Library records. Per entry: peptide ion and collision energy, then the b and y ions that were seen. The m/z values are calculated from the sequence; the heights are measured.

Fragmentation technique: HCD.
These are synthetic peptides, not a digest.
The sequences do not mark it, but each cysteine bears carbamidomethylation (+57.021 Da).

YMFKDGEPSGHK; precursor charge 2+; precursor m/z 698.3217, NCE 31
147.113 <10.00> [y1+]
284.172 <12.50> [y2+]
295.111 <70.02> [b2+]
341.193 <7.50> [y3+]
428.225 <5.00> [y4+]
442.180 <10.00> [b3+]
477.736 <30.00> [y9++]
525.278 <72.51> [y5+]
551.270 <72.51> [y10++]
570.274 <2.50> [b4+]
616.790 <32.50> [y11++]
625.269 <10.00> [b11++]
654.321 <5.00> [y6+]
685.301 <17.50> [b5+]
711.342 <50.00> [y7+]
742.323 <2.50> [b6+]
826.369 <100.00> [y8+]
871.365 <17.50> [b7+]
954.464 <52.49> [y9+]
1101.532 <57.52> [y10+]
1112.472 <10.00> [b10+]
1232.573 <5.00> [y11+]
1249.531 <5.00> [b11+]

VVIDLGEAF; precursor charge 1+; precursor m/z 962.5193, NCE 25
199.144 <20.00> [b2+]
312.228 <10.00> [b3+]
366.166 <7.00> [y3+]
423.187 <5.00> [y4+]
427.255 <100.00> [b4+]
536.271 <18.99> [y5+]
540.339 <54.00> [b5+]
597.361 <28.00> [b6+]
651.298 <25.00> [y6+]
726.403 <74.02> [b7+]
764.383 <24.00> [y7+]
797.440 <70.02> [b8+]

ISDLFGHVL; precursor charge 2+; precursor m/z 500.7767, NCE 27
132.102 <15.00> [y1+]
201.123 <38.99> [b2+]
316.150 <31.01> [b3+]
368.229 <13.00> [y3+]
425.251 <18.01> [y4+]
572.319 <36.01> [y5+]
685.403 <17.00> [y6+]
800.430 <64.01> [y7+]
869.452 <14.00> [b8+]
887.462 <100.00> [y8+]

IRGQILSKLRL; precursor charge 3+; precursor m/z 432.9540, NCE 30
132.102 <2.00> [y1+]
228.140 <5.00> [b4++]
265.195 <2.00> [y4++]
270.192 <2.00> [b2+]
284.682 <3.00> [b5++]
288.203 <5.00> [y2+]
308.711 <13.00> [y5++]
341.224 <2.00> [b6++]
365.253 <6.00> [y6++]
384.740 <2.00> [b7++]
401.287 <18.99> [y3+]
455.272 <56.98> [b4+]
505.329 <1.00> [b9++]
514.335 <2.00> [y9++]
529.382 <18.99> [y4+]
568.357 <70.02> [b5+]
592.385 <3.00> [y10++]
616.414 <100.00> [y5+]
681.441 <11.00> [b6+]
729.498 <17.00> [y6+]
768.473 <3.00> [b7+]

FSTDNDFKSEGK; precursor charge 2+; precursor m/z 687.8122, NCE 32
147.113 <21.00> [y1+]
204.134 <100.00> [y2+]
235.108 <64.01> [b2+]
333.177 <18.01> [y3+]
336.155 <2.00> [b3+]
348.190 <2.00> [y6++]
405.703 <3.00> [y7++]
420.209 <95.02> [y4+]
451.182 <13.00> [b4+]
462.725 <25.00> [y8++]
520.238 <24.00> [y9++]
548.304 <45.00> [y5+]
565.225 <9.00> [b5+]
570.762 <85.01> [y10++]
614.278 <81.01> [y11++]
680.252 <14.00> [b6+]
695.372 <71.00> [y6+]
810.399 <39.99> [y7+]
827.321 <2.00> [b7+]
924.442 <66.02> [y8+]
1039.469 <66.99> [y9+]
1042.448 <4.00> [b9+]
1140.517 <68.99> [y10+]
1171.490 <10.00> [b10+]
1227.549 <34.01> [y11+]